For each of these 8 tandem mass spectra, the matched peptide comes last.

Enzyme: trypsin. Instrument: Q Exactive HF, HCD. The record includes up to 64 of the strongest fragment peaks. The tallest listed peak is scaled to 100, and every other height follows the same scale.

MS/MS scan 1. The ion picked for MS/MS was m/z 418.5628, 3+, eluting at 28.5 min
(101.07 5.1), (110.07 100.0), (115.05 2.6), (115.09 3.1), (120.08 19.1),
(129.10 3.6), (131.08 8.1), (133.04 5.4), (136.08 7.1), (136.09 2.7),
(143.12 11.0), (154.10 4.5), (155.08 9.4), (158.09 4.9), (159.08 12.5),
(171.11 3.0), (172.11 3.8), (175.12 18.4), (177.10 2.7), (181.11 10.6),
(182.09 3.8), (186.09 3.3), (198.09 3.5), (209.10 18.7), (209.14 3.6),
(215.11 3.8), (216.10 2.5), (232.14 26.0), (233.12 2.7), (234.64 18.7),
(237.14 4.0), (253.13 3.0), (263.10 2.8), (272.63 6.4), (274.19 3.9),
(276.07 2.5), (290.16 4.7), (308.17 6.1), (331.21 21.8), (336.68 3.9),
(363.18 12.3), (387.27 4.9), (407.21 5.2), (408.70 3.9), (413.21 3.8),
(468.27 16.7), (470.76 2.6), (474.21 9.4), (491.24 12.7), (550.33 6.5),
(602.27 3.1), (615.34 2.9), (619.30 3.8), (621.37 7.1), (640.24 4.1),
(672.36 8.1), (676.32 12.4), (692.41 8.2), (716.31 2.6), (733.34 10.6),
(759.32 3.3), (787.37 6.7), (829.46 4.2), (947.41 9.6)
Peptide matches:
1. QAPQHAAYLVR: 0.99
Calculated mass: 1252.6677 Da; Precursor neutral mass: 1252.667 Da
Fragment assignments:
(101.07 5.1) = a(1), (110.07 100.0) = immonium H, (115.05 2.6) = n/a, (115.09 3.1) = n/a, (120.08 19.1) = n/a,
(129.10 3.6) = n/a, (131.08 8.1) = n/a, (133.04 5.4) = n/a, (136.08 7.1) = immonium Y, (136.09 2.7) = n/a,
(143.12 11.0) = n/a, (154.10 4.5) = n/a, (155.08 9.4) = n/a, (158.09 4.9) = y(1)-NH3, (159.08 12.5) = n/a,
(171.11 3.0) = n/a, (172.11 3.8) = a(2), (175.12 18.4) = y(1), (177.10 2.7) = n/a, (181.11 10.6) = n/a,
(182.09 3.8) = b(2)-H2O, (186.09 3.3) = n/a, (198.09 3.5) = n/a, (209.10 18.7) = n/a, (209.14 3.6) = n/a,
(215.11 3.8) = n/a, (216.10 2.5) = n/a, (232.14 26.0) = n/a, (233.12 2.7) = n/a, (234.64 18.7) = n/a,
(237.14 4.0) = n/a, (253.13 3.0) = n/a, (263.10 2.8) = n/a, (272.63 6.4) = b(5)-H2O++, (274.19 3.9) = y(2),
(276.07 2.5) = n/a, (290.16 4.7) = n/a, (308.17 6.1) = n/a, (331.21 21.8) = n/a, (336.68 3.9) = n/a,
(363.18 12.3) = PQH internal, (387.27 4.9) = y(3), (407.21 5.2) = b(4)-H2O, (408.70 3.9) = n/a, (413.21 3.8) = n/a,
(468.27 16.7) = n/a, (470.76 2.6) = y(8)-NH3++, (474.21 9.4) = n/a, (491.24 12.7) = n/a, (550.33 6.5) = y(4),
(602.27 3.1) = n/a, (615.34 2.9) = n/a, (619.30 3.8) = n/a, (621.37 7.1) = y(5), (640.24 4.1) = n/a,
(672.36 8.1) = n/a, (676.32 12.4) = n/a, (692.41 8.2) = y(6), (716.31 2.6) = n/a, (733.34 10.6) = n/a,
(759.32 3.3) = n/a, (787.37 6.7) = n/a, (829.46 4.2) = y(7), (947.41 9.6) = n/a

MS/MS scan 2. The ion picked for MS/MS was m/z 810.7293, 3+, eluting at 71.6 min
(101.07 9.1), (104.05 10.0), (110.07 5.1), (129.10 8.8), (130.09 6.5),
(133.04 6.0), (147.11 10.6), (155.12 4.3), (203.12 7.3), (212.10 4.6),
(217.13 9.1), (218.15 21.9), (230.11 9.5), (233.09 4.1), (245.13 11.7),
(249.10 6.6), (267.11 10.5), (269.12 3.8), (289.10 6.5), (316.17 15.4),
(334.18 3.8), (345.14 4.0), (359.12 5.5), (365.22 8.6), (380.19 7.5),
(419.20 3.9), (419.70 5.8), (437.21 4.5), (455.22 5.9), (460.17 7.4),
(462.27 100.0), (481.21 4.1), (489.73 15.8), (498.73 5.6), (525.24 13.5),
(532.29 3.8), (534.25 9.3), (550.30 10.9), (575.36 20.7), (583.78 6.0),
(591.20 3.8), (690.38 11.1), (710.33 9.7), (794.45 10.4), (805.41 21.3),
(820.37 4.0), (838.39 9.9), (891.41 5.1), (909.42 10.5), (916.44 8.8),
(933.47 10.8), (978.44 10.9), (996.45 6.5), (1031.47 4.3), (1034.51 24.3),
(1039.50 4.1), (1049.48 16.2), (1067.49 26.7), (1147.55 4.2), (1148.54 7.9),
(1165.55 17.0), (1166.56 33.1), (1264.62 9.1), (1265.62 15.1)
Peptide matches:
1. EHLGLC[+57.0215]QASAVVMTQDDLPFAK: 0.99
Calculated mass: 2429.1719 Da; Precursor neutral mass: 2429.166 Da
Fragment assignments:
(101.07 9.1) = immonium Q, (104.05 10.0) = immonium M, (110.07 5.1) = immonium H, (129.10 8.8) = y(1)-H2O, (130.09 6.5) = y(1)-NH3,
(133.04 6.0) = immonium C(cam), (147.11 10.6) = y(1), (155.12 4.3) = n/a, (203.12 7.3) = n/a, (212.10 4.6) = TQ-H2O internal,
(217.13 9.1) = PF-CO internal, (218.15 21.9) = y(2), (230.11 9.5) = TQ internal, (233.09 4.1) = MT internal, (245.13 11.7) = PF internal,
(249.10 6.6) = b(2)-H2O, (267.11 10.5) = b(2), (269.12 3.8) = n/a, (289.10 6.5) = C[+57.0215]Q internal, (316.17 15.4) = PFA internal,
(334.18 3.8) = n/a, (345.14 4.0) = TQD internal, (359.12 5.5) = QDD internal, (365.22 8.6) = y(3), (380.19 7.5) = b(3),
(419.20 3.9) = b(4)-H2O, (419.70 5.8) = b(7)++, (437.21 4.5) = b(4), (455.22 5.9) = n/a, (460.17 7.4) = TQDD internal,
(462.27 100.0) = y(4), (481.21 4.1) = n/a, (489.73 15.8) = b(9)-H2O++, (498.73 5.6) = b(9)++, (525.24 13.5) = b(10)-H2O++,
(532.29 3.8) = b(5)-H2O, (534.25 9.3) = b(10)++, (550.30 10.9) = b(5), (575.36 20.7) = y(5), (583.78 6.0) = b(11)++,
(591.20 3.8) = n/a, (690.38 11.1) = y(6), (710.33 9.7) = b(6), (794.45 10.4) = n/a, (805.41 21.3) = y(7),
(820.37 4.0) = b(7)-H2O, (838.39 9.9) = b(7), (891.41 5.1) = b(8)-H2O, (909.42 10.5) = b(8), (916.44 8.8) = y(8)-NH3,
(933.47 10.8) = y(8), (978.44 10.9) = b(9)-H2O, (996.45 6.5) = b(9), (1031.47 4.3) = n/a, (1034.51 24.3) = y(9),
(1039.50 4.1) = a(10), (1049.48 16.2) = b(10)-H2O, (1067.49 26.7) = b(10), (1147.55 4.2) = y(10)-H2O, (1148.54 7.9) = b(11)-H2O,
(1165.55 17.0) = y(10), (1166.56 33.1) = b(11), (1264.62 9.1) = y(11), (1265.62 15.1) = b(12)

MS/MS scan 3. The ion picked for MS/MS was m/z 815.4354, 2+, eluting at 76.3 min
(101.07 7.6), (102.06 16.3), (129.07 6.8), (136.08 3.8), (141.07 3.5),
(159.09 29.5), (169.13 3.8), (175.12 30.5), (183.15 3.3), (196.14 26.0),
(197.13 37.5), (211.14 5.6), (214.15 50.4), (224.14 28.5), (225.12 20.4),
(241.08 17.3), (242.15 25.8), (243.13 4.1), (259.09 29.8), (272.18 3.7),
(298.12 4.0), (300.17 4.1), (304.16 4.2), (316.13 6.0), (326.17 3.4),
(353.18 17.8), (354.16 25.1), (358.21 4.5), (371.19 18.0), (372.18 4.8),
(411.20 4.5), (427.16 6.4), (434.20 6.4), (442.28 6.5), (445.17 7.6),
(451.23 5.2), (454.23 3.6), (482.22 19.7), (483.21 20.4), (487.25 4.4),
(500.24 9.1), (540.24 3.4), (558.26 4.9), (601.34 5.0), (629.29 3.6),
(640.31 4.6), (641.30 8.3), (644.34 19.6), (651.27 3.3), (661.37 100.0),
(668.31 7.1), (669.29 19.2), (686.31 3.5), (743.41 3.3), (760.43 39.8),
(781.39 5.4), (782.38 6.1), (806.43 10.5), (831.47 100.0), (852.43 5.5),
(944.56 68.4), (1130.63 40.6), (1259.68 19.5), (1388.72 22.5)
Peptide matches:
1. QLEEWLAVPLFER: 0.99
Calculated mass: 1628.8562 Da; Precursor neutral mass: 1628.856 Da
Fragment assignments:
(101.07 7.6) = a(1), (102.06 16.3) = immonium E, (129.07 6.8) = n/a, (136.08 3.8) = n/a, (141.07 3.5) = n/a,
(159.09 29.5) = immonium W, (169.13 3.8) = VP-CO internal, (175.12 30.5) = y(1), (183.15 3.3) = PL-CO internal, (196.14 26.0) = n/a,
(197.13 37.5) = VP internal, (211.14 5.6) = PL internal, (214.15 50.4) = a(2), (224.14 28.5) = b(2)-H2O, (225.12 20.4) = b(2)-NH3,
(241.08 17.3) = EE-H2O internal, (242.15 25.8) = b(2), (243.13 4.1) = LE internal, (259.09 29.8) = EE internal, (272.18 3.7) = WL-CO internal,
(298.12 4.0) = EW-H2O internal, (300.17 4.1) = WL internal, (304.16 4.2) = y(2), (316.13 6.0) = EW internal, (326.17 3.4) = n/a,
(353.18 17.8) = b(3)-H2O, (354.16 25.1) = b(3)-NH3, (358.21 4.5) = PLF internal, (371.19 18.0) = b(3), (372.18 4.8) = n/a,
(411.20 4.5) = n/a, (427.16 6.4) = EEW-H2O internal, (434.20 6.4) = y(3)-NH3, (442.28 6.5) = n/a, (445.17 7.6) = EEW internal,
(451.23 5.2) = y(3), (454.23 3.6) = n/a, (482.22 19.7) = b(4)-H2O, (483.21 20.4) = b(4)-NH3, (487.25 4.4) = PLFE internal,
(500.24 9.1) = b(4), (540.24 3.4) = n/a, (558.26 4.9) = LEEW internal, (601.34 5.0) = n/a, (629.29 3.6) = n/a,
(640.31 4.6) = n/a, (641.30 8.3) = n/a, (644.34 19.6) = y(5)-NH3, (651.27 3.3) = n/a, (661.37 100.0) = y(5),
(668.31 7.1) = b(5)-H2O, (669.29 19.2) = b(5)-NH3, (686.31 3.5) = b(5), (743.41 3.3) = y(6)-NH3, (760.43 39.8) = y(6),
(781.39 5.4) = b(6)-H2O, (782.38 6.1) = b(6)-NH3, (806.43 10.5) = p-H2O++, (831.47 100.0) = y(7), (852.43 5.5) = b(7)-H2O,
(944.56 68.4) = y(8), (1130.63 40.6) = y(9), (1259.68 19.5) = y(10), (1388.72 22.5) = y(11)

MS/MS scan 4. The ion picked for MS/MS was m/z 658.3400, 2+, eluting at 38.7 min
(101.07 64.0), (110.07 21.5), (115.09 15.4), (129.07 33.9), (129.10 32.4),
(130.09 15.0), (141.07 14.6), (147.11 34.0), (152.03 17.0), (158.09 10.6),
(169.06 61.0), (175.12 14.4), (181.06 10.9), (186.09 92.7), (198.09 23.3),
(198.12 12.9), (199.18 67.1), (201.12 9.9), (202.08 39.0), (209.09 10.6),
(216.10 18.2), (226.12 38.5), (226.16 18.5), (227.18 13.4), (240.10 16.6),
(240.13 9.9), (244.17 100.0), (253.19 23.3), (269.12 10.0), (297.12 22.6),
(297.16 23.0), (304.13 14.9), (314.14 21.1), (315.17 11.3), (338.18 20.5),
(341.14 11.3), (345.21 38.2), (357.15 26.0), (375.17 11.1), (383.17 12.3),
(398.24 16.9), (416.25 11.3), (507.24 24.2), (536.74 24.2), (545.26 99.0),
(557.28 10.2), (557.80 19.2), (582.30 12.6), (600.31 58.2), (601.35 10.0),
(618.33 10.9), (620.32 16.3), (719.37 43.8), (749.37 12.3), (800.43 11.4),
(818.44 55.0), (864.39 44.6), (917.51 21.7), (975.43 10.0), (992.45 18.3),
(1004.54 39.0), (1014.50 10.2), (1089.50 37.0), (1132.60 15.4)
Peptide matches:
1. IIPQDELGSSEK: 0.99
Calculated mass: 1314.6667 Da; Precursor neutral mass: 1314.665 Da
Fragment assignments:
(101.07 64.0) = immonium Q, (110.07 21.5) = n/a, (115.09 15.4) = n/a, (129.07 33.9) = n/a, (129.10 32.4) = y(1)-H2O,
(130.09 15.0) = y(1)-NH3, (141.07 14.6) = n/a, (147.11 34.0) = y(1), (152.03 17.0) = n/a, (158.09 10.6) = n/a,
(169.06 61.0) = n/a, (175.12 14.4) = n/a, (181.06 10.9) = n/a, (186.09 92.7) = n/a, (198.09 23.3) = n/a,
(198.12 12.9) = n/a, (199.18 67.1) = a(2), (201.12 9.9) = n/a, (202.08 39.0) = n/a, (209.09 10.6) = n/a,
(216.10 18.2) = n/a, (226.12 38.5) = n/a, (226.16 18.5) = n/a, (227.18 13.4) = b(2), (240.10 16.6) = n/a,
(240.13 9.9) = n/a, (244.17 100.0) = n/a, (253.19 23.3) = n/a, (269.12 10.0) = n/a, (297.12 22.6) = n/a,
(297.16 23.0) = n/a, (304.13 14.9) = n/a, (314.14 21.1) = n/a, (315.17 11.3) = n/a, (338.18 20.5) = n/a,
(341.14 11.3) = PQD internal, (345.21 38.2) = n/a, (357.15 26.0) = n/a, (375.17 11.1) = n/a, (383.17 12.3) = n/a,
(398.24 16.9) = n/a, (416.25 11.3) = n/a, (507.24 24.2) = y(5), (536.74 24.2) = y(10)-NH3++, (545.26 99.0) = y(10)++,
(557.28 10.2) = n/a, (557.80 19.2) = n/a, (582.30 12.6) = n/a, (600.31 58.2) = n/a, (601.35 10.0) = n/a,
(618.33 10.9) = n/a, (620.32 16.3) = y(6), (719.37 43.8) = n/a, (749.37 12.3) = y(7), (800.43 11.4) = n/a,
(818.44 55.0) = n/a, (864.39 44.6) = y(8), (917.51 21.7) = n/a, (975.43 10.0) = y(9)-NH3, (992.45 18.3) = y(9),
(1004.54 39.0) = n/a, (1014.50 10.2) = n/a, (1089.50 37.0) = y(10), (1132.60 15.4) = n/a

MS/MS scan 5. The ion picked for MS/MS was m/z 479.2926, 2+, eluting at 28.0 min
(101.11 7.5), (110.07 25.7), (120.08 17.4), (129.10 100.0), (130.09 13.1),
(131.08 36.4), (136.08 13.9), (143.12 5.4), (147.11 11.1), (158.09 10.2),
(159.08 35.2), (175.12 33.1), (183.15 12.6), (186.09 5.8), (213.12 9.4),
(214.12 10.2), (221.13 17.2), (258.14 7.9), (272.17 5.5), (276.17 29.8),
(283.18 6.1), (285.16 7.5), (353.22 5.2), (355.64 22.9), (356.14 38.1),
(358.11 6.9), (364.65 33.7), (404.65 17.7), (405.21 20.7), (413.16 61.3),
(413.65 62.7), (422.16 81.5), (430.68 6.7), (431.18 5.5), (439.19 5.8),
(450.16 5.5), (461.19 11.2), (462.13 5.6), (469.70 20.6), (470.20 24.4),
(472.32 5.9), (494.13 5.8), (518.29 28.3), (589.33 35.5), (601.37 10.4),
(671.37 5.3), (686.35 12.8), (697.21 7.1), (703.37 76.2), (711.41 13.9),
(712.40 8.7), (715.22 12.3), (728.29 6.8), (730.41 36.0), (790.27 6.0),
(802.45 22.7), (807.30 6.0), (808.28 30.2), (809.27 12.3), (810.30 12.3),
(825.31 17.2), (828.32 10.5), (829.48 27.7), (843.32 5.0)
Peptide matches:
1. KVEELIAR: 0.90
Calculated mass: 956.5655 Da; Precursor neutral mass: 956.571 Da
Fragment assignments:
(101.11 7.5) = a(1), (110.07 25.7) = n/a, (120.08 17.4) = n/a, (129.10 100.0) = n/a, (130.09 13.1) = n/a,
(131.08 36.4) = n/a, (136.08 13.9) = n/a, (143.12 5.4) = n/a, (147.11 11.1) = n/a, (158.09 10.2) = y(1)-NH3,
(159.08 35.2) = n/a, (175.12 33.1) = y(1), (183.15 12.6) = n/a, (186.09 5.8) = n/a, (213.12 9.4) = n/a,
(214.12 10.2) = n/a, (221.13 17.2) = n/a, (258.14 7.9) = n/a, (272.17 5.5) = n/a, (276.17 29.8) = n/a,
(283.18 6.1) = n/a, (285.16 7.5) = n/a, (353.22 5.2) = n/a, (355.64 22.9) = n/a, (356.14 38.1) = n/a,
(358.11 6.9) = n/a, (364.65 33.7) = n/a, (404.65 17.7) = n/a, (405.21 20.7) = n/a, (413.16 61.3) = n/a,
(413.65 62.7) = n/a, (422.16 81.5) = n/a, (430.68 6.7) = n/a, (431.18 5.5) = n/a, (439.19 5.8) = n/a,
(450.16 5.5) = n/a, (461.19 11.2) = n/a, (462.13 5.6) = n/a, (469.70 20.6) = n/a, (470.20 24.4) = n/a,
(472.32 5.9) = y(4), (494.13 5.8) = n/a, (518.29 28.3) = n/a, (589.33 35.5) = n/a, (601.37 10.4) = y(5),
(671.37 5.3) = n/a, (686.35 12.8) = n/a, (697.21 7.1) = n/a, (703.37 76.2) = n/a, (711.41 13.9) = n/a,
(712.40 8.7) = y(6)-H2O, (715.22 12.3) = n/a, (728.29 6.8) = n/a, (730.41 36.0) = y(6), (790.27 6.0) = n/a,
(802.45 22.7) = n/a, (807.30 6.0) = n/a, (808.28 30.2) = n/a, (809.27 12.3) = n/a, (810.30 12.3) = n/a,
(825.31 17.2) = n/a, (828.32 10.5) = n/a, (829.48 27.7) = y(7), (843.32 5.0) = n/a

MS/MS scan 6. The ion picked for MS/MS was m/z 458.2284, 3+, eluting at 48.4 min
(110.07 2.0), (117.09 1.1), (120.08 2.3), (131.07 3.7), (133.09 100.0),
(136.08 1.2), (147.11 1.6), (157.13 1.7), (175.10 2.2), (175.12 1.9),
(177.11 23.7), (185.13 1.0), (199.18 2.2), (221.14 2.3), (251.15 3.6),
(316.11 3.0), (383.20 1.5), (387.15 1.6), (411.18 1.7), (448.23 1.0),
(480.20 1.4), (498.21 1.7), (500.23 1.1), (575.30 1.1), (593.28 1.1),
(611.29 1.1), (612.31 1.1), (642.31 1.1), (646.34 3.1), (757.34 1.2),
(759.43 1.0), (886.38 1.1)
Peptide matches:
1. LLM[+15.9949]LEDGHC[+57.0215]LR: 0.90
Calculated mass: 1371.6639 Da; Precursor neutral mass: 1371.663 Da
Fragment assignments:
(110.07 2.0) = immonium H, (117.09 1.1) = n/a, (120.08 2.3) = n/a, (131.07 3.7) = n/a, (133.09 100.0) = n/a,
(136.08 1.2) = n/a, (147.11 1.6) = n/a, (157.13 1.7) = n/a, (175.10 2.2) = n/a, (175.12 1.9) = y(1),
(177.11 23.7) = n/a, (185.13 1.0) = n/a, (199.18 2.2) = a(2), (221.14 2.3) = n/a, (251.15 3.6) = n/a,
(316.11 3.0) = n/a, (383.20 1.5) = n/a, (387.15 1.6) = n/a, (411.18 1.7) = n/a, (448.23 1.0) = y(3),
(480.20 1.4) = n/a, (498.21 1.7) = n/a, (500.23 1.1) = y(8)++, (575.30 1.1) = n/a, (593.28 1.1) = n/a,
(611.29 1.1) = n/a, (612.31 1.1) = n/a, (642.31 1.1) = y(5), (646.34 3.1) = n/a, (757.34 1.2) = y(6),
(759.43 1.0) = n/a, (886.38 1.1) = y(7)

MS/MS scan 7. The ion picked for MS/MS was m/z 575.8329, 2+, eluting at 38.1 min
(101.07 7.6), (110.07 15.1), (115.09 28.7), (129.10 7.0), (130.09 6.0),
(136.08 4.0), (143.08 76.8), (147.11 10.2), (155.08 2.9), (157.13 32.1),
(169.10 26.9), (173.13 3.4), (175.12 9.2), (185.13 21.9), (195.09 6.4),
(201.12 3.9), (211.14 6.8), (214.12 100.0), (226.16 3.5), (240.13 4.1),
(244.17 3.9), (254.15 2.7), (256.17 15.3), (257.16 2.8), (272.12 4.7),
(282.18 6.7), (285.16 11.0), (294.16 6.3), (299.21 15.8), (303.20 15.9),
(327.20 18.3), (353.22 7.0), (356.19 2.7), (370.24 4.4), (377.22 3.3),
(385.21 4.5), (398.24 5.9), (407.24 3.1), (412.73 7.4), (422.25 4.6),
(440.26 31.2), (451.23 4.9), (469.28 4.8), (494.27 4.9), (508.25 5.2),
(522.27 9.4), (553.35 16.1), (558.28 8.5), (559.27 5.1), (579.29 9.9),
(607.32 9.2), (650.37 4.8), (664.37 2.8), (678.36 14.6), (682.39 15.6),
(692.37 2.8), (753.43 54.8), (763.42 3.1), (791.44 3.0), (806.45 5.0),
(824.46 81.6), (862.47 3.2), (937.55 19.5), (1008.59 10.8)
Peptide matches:
1. AAALAAEIHGVK: 0.99
Calculated mass: 1149.6506 Da; Precursor neutral mass: 1149.651 Da
Fragment assignments:
(101.07 7.6) = n/a, (110.07 15.1) = immonium H, (115.09 28.7) = a(2), (129.10 7.0) = y(1)-H2O, (130.09 6.0) = y(1)-NH3,
(136.08 4.0) = n/a, (143.08 76.8) = b(2), (147.11 10.2) = y(1), (155.08 2.9) = n/a, (157.13 32.1) = AL-CO internal,
(169.10 26.9) = n/a, (173.13 3.4) = n/a, (175.12 9.2) = n/a, (185.13 21.9) = AL internal, (195.09 6.4) = HG internal,
(201.12 3.9) = n/a, (211.14 6.8) = n/a, (214.12 100.0) = b(3), (226.16 3.5) = n/a, (240.13 4.1) = n/a,
(244.17 3.9) = n/a, (254.15 2.7) = n/a, (256.17 15.3) = AAL internal, (257.16 2.8) = n/a, (272.12 4.7) = AAE internal,
(282.18 6.7) = n/a, (285.16 11.0) = n/a, (294.16 6.3) = HGV internal, (299.21 15.8) = a(4), (303.20 15.9) = y(3),
(327.20 18.3) = b(4), (353.22 7.0) = n/a, (356.19 2.7) = n/a, (370.24 4.4) = a(5), (377.22 3.3) = y(7)++,
(385.21 4.5) = LAAE internal, (398.24 5.9) = b(5), (407.24 3.1) = IHGV internal, (412.73 7.4) = y(8)++, (422.25 4.6) = y(4)-H2O,
(440.26 31.2) = y(4), (451.23 4.9) = AEIH internal, (469.28 4.8) = b(6), (494.27 4.9) = n/a, (508.25 5.2) = n/a,
(522.27 9.4) = n/a, (553.35 16.1) = y(5), (558.28 8.5) = n/a, (559.27 5.1) = n/a, (579.29 9.9) = n/a,
(607.32 9.2) = n/a, (650.37 4.8) = n/a, (664.37 2.8) = n/a, (678.36 14.6) = n/a, (682.39 15.6) = y(6),
(692.37 2.8) = n/a, (753.43 54.8) = y(7), (763.42 3.1) = n/a, (791.44 3.0) = n/a, (806.45 5.0) = y(8)-H2O,
(824.46 81.6) = y(8), (862.47 3.2) = n/a, (937.55 19.5) = y(9), (1008.59 10.8) = y(10)

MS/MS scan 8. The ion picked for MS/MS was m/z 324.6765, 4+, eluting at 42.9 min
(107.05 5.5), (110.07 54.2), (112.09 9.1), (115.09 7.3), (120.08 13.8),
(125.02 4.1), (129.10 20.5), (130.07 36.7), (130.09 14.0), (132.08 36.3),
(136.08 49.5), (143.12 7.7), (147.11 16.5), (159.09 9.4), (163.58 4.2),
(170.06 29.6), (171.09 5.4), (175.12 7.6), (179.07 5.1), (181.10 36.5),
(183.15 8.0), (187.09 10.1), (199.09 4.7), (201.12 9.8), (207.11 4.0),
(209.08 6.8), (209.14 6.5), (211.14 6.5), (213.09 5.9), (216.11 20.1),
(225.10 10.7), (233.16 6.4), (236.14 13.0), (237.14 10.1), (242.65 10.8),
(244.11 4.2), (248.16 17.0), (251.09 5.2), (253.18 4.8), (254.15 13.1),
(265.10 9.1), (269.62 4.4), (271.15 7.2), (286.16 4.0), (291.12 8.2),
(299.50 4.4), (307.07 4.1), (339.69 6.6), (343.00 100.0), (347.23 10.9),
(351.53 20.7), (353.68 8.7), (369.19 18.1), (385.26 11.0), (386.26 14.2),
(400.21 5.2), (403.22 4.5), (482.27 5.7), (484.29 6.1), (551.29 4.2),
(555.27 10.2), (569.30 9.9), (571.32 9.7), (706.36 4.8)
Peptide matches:
1. GWRPDLSHVTK: 0.99
Calculated mass: 1294.6782 Da; Precursor neutral mass: 1294.677 Da
Fragment assignments:
(107.05 5.5) = n/a, (110.07 54.2) = immonium H, (112.09 9.1) = immonium R-NH3, (115.09 7.3) = n/a, (120.08 13.8) = n/a,
(125.02 4.1) = n/a, (129.10 20.5) = y(1)-H2O, (130.07 36.7) = n/a, (130.09 14.0) = y(1)-NH3, (132.08 36.3) = n/a,
(136.08 49.5) = n/a, (143.12 7.7) = n/a, (147.11 16.5) = y(1), (159.09 9.4) = immonium W, (163.58 4.2) = n/a,
(170.06 29.6) = n/a, (171.09 5.4) = n/a, (175.12 7.6) = n/a, (179.07 5.1) = n/a, (181.10 36.5) = n/a,
(183.15 8.0) = n/a, (187.09 10.1) = n/a, (199.09 4.7) = n/a, (201.12 9.8) = n/a, (207.11 4.0) = n/a,
(209.08 6.8) = n/a, (209.14 6.5) = n/a, (211.14 6.5) = n/a, (213.09 5.9) = n/a, (216.11 20.1) = a(2),
(225.10 10.7) = n/a, (233.16 6.4) = n/a, (236.14 13.0) = n/a, (237.14 10.1) = n/a, (242.65 10.8) = y(4)++,
(244.11 4.2) = b(2), (248.16 17.0) = y(2), (251.09 5.2) = n/a, (253.18 4.8) = n/a, (254.15 13.1) = n/a,
(265.10 9.1) = n/a, (269.62 4.4) = n/a, (271.15 7.2) = n/a, (286.16 4.0) = y(5)++, (291.12 8.2) = n/a,
(299.50 4.4) = y(8)+++, (307.07 4.1) = n/a, (339.69 6.6) = n/a, (343.00 100.0) = n/a, (347.23 10.9) = y(3),
(351.53 20.7) = y(9)+++, (353.68 8.7) = n/a, (369.19 18.1) = RPD internal, (385.26 11.0) = n/a, (386.26 14.2) = n/a,
(400.21 5.2) = b(3), (403.22 4.5) = n/a, (482.27 5.7) = RPDL internal, (484.29 6.1) = y(4), (551.29 4.2) = n/a,
(555.27 10.2) = WRPD internal, (569.30 9.9) = n/a, (571.32 9.7) = y(5), (706.36 4.8) = n/a